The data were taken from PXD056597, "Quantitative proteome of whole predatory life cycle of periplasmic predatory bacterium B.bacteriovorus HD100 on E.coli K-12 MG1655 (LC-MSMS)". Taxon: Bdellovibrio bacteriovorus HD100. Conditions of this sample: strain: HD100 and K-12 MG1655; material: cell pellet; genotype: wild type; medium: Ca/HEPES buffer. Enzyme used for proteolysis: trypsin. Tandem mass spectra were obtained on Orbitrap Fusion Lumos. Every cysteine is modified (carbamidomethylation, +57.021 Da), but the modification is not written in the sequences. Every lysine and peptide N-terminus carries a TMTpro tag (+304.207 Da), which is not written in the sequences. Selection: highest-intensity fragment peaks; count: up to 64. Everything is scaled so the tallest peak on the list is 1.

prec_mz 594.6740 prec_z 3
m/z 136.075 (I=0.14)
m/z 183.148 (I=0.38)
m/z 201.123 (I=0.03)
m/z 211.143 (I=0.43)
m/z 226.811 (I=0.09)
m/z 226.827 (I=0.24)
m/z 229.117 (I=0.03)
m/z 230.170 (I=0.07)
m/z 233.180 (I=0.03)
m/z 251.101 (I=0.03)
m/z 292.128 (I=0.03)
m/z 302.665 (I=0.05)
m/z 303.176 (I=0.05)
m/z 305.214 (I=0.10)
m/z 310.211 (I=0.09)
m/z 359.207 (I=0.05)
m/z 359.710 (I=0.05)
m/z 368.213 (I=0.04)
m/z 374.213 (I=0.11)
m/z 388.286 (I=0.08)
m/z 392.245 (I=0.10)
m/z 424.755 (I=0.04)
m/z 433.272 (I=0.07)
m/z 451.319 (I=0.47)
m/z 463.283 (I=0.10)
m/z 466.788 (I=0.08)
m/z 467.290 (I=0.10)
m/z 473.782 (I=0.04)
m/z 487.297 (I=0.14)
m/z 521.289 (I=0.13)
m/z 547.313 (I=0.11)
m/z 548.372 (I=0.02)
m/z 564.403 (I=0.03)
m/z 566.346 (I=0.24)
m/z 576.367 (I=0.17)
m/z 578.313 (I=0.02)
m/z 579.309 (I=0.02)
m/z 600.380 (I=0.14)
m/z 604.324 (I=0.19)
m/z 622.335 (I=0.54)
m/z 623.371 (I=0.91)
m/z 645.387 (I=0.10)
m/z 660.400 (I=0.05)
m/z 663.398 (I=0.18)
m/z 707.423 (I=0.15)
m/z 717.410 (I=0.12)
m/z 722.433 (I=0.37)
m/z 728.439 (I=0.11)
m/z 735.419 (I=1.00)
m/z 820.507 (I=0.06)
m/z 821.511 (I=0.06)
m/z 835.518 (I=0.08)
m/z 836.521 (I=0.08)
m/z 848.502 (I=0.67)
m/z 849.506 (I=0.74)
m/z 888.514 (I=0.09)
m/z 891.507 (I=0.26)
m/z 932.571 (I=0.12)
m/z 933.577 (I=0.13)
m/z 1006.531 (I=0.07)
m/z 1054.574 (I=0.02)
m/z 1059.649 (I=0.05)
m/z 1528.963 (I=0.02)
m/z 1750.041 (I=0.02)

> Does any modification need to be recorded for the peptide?
No, none to report.

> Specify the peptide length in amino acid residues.
Number of residues: 14.

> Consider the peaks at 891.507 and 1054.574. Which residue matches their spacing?
Spacing 163.067 -> tyrosine (Y), residue mass 163.063.

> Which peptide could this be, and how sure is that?
SALSLDYQLIAGAR (confidence 99%)

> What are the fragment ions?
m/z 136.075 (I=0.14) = imm Y
m/z 183.148 (I=0.38) = n/a
m/z 201.123 (I=0.03) = n/a
m/z 211.143 (I=0.43) = n/a
m/z 226.811 (I=0.09) = n/a
m/z 226.827 (I=0.24) = n/a
m/z 229.117 (I=0.03) = n/a
m/z 230.170 (I=0.07) = n/a
m/z 233.180 (I=0.03) = n/a
m/z 251.101 (I=0.03) = n/a
m/z 292.128 (I=0.03) = n/a
m/z 302.665 (I=0.05) = n/a
m/z 303.176 (I=0.05) = y_3
m/z 305.214 (I=0.10) = tag ion
m/z 310.211 (I=0.09) = n/a
m/z 359.207 (I=0.05) = n/a
m/z 359.710 (I=0.05) = n/a
m/z 368.213 (I=0.04) = n/a
m/z 374.213 (I=0.11) = y_4
m/z 388.286 (I=0.08) = n/a
m/z 392.245 (I=0.10) = b_1
m/z 424.755 (I=0.04) = n/a
m/z 433.272 (I=0.07) = n/a
m/z 451.319 (I=0.47) = n/a
m/z 463.283 (I=0.10) = b_2
m/z 466.788 (I=0.08) = n/a
m/z 467.290 (I=0.10) = n/a
m/z 473.782 (I=0.04) = n/a
m/z 487.297 (I=0.14) = y_5
m/z 521.289 (I=0.13) = n/a
m/z 547.313 (I=0.11) = n/a
m/z 548.372 (I=0.02) = a_3
m/z 564.403 (I=0.03) = n/a
m/z 566.346 (I=0.24) = n/a
m/z 576.367 (I=0.17) = b_3
m/z 578.313 (I=0.02) = n/a
m/z 579.309 (I=0.02) = n/a
m/z 600.380 (I=0.14) = y_6
m/z 604.324 (I=0.19) = n/a
m/z 622.335 (I=0.54) = n/a
m/z 623.371 (I=0.91) = n/a
m/z 645.387 (I=0.10) = b_4-H2O
m/z 660.400 (I=0.05) = n/a
m/z 663.398 (I=0.18) = b_4
m/z 707.423 (I=0.15) = n/a
m/z 717.410 (I=0.12) = n/a
m/z 722.433 (I=0.37) = n/a
m/z 728.439 (I=0.11) = y_7
m/z 735.419 (I=1.00) = n/a
m/z 820.507 (I=0.06) = n/a
m/z 821.511 (I=0.06) = n/a
m/z 835.518 (I=0.08) = n/a
m/z 836.521 (I=0.08) = n/a
m/z 848.502 (I=0.67) = n/a
m/z 849.506 (I=0.74) = n/a
m/z 888.514 (I=0.09) = n/a
m/z 891.507 (I=0.26) = b_6
m/z 932.571 (I=0.12) = n/a
m/z 933.577 (I=0.13) = n/a
m/z 1006.531 (I=0.07) = y_9
m/z 1054.574 (I=0.02) = b_7
m/z 1059.649 (I=0.05) = n/a
m/z 1528.963 (I=0.02) = n/a
m/z 1750.041 (I=0.02) = n/a